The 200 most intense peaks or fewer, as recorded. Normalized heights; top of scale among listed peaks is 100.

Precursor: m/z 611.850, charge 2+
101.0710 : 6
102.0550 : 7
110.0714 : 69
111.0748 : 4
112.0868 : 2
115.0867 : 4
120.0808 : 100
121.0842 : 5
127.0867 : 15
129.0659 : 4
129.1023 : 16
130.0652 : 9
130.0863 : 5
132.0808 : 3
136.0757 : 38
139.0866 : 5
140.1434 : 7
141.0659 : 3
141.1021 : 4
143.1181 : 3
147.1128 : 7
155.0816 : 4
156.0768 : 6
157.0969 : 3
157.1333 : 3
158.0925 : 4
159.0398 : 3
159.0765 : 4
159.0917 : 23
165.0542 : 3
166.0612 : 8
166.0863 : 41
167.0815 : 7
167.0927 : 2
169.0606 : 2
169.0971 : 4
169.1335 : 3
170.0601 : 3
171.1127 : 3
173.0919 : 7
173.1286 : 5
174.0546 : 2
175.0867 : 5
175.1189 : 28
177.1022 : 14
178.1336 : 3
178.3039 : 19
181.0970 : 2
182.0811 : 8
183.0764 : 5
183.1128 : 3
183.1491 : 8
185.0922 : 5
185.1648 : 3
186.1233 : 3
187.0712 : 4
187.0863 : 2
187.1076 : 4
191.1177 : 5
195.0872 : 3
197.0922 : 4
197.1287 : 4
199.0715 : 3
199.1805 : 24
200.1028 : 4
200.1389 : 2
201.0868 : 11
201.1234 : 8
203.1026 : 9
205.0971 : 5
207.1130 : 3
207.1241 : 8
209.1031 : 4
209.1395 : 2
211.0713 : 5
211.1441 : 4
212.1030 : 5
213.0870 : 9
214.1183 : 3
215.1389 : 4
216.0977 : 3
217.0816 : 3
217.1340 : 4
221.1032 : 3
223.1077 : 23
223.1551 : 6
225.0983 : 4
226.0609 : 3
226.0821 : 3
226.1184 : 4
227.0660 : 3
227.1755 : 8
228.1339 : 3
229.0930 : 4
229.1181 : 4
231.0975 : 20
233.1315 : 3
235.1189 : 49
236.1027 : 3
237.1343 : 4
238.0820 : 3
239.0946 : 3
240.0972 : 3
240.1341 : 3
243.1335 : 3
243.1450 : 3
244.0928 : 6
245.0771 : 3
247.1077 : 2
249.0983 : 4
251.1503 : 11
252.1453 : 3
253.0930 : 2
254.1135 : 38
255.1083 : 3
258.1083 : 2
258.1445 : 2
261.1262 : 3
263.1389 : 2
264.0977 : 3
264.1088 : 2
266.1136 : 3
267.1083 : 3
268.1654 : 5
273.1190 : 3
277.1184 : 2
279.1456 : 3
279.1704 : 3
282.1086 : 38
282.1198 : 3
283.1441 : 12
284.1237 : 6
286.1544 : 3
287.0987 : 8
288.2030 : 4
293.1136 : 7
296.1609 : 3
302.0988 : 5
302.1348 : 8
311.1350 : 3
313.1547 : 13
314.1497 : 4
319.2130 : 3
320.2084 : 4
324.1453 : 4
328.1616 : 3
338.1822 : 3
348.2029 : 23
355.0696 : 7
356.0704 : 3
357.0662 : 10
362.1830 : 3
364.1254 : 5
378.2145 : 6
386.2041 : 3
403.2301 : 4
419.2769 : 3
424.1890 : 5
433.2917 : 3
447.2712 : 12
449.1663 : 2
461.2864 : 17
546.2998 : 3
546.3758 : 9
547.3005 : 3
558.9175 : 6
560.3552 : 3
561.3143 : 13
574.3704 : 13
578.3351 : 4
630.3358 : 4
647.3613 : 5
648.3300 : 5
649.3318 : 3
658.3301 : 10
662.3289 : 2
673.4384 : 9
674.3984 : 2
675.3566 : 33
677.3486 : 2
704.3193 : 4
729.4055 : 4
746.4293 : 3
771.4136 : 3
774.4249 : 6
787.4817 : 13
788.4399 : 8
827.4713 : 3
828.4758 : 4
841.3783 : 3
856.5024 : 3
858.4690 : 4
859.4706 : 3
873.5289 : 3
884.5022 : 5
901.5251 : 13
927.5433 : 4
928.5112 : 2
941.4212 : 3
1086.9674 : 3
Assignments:
110.07 imm(H)
111.07 imm(H) iso1
120.08 imm(F)
121.08 imm(F) iso1
166.09 y1+
199.18 a2+
205.10 y2-H2O+
223.11 y2+
227.18 b2+
328.16 int VNN
348.20 int LPH
433.29 a4+
447.27 int PHIV
461.29 b4+
546.38 a5+
561.31 int PHIVN
574.37 b5+
673.44 b6+
675.36 int PHIVNN
787.48 b7+
873.53 a8+
884.50 b8-NH3+
901.53 b8+
Peptide: LLPHIVNNVGF, probability 99%
Mods: none
Elemental formula: C58H91N15O14
Calculated monoisotopic mass: 1221.6870 Da
Cleavages seen: 8 of 10
Precursor neutral mass: 1221.685 Da
Peptide ends: one end was not made by the enzyme

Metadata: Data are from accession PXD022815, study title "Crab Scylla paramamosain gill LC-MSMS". Source species: Scylla paramamosain. The proteins had been digested by trypsin. The mass spectrometer used was Orbitrap Fusion Lumos, with HCD as the fragmentation method.